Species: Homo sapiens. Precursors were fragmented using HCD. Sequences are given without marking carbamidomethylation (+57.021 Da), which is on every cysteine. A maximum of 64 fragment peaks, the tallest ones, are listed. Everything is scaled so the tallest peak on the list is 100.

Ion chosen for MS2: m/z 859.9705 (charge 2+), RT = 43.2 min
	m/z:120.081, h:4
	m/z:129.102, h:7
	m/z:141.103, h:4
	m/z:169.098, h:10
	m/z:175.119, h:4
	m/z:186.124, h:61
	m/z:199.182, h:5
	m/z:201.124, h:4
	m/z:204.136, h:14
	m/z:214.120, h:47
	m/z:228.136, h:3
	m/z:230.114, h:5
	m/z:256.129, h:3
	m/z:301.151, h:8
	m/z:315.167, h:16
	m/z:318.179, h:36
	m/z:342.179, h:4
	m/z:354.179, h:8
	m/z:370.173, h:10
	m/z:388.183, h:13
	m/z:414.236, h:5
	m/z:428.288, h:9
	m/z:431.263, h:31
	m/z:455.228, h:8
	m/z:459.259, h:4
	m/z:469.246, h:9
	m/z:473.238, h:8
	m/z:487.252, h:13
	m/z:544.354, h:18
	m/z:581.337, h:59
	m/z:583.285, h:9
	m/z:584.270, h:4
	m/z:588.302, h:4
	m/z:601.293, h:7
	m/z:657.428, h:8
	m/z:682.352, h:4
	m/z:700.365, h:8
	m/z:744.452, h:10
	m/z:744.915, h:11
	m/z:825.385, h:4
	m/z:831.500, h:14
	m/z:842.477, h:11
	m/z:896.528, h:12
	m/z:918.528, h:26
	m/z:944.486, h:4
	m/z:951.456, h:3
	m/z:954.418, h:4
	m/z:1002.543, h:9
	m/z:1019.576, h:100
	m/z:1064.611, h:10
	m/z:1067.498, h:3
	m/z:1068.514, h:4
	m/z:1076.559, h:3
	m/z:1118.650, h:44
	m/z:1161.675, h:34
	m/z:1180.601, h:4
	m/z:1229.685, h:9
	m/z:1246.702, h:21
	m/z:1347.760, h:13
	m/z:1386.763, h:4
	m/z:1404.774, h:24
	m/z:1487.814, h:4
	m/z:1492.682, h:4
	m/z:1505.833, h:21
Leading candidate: NVTGTQVTSSSLLLNGK (almost certain, 99%)
PTMs: none
Theoretical neutral mass: 1717.9210 Da
Mass error: +3.2 ppm
Bonds covered: 14 of 16
Stretches of unproven order: N1-V2, G16-K17
Matched peaks: [(129.102, "y1-H2O"), (186.124, "a2"), (201.124, "internal VT"), (204.136, "y2"), (214.120, "b2"), (228.136, "internal QV"), (230.114, "internal TQ"), (301.151, "y3-NH3"), (315.167, "b3"), (318.179, "y3"), (354.179, "b4-H2O"), (388.183, "internal TGTQ"), (414.236, "y4-NH3"), (431.263, "y4"), (455.228, "b5-H2O"), (473.238, "b5"), (544.354, "y5"), (583.285, "b6-H2O"), (584.270, "b6-NH3"), (601.293, "b6"), (657.428, "y6"), (682.352, "b7-H2O"), (700.365, "b7"), (744.452, "y7"), (831.500, "y8"), (918.528, "y9"), (1002.543, "y10-NH3"), (1019.576, "y10"), (1118.650, "y11"), (1229.685, "y12-NH3"), (1246.702, "y12"), (1347.760, "y13"), (1386.763, "y14-H2O"), (1404.774, "y14"), (1487.814, "y15-H2O"), (1505.833, "y15")]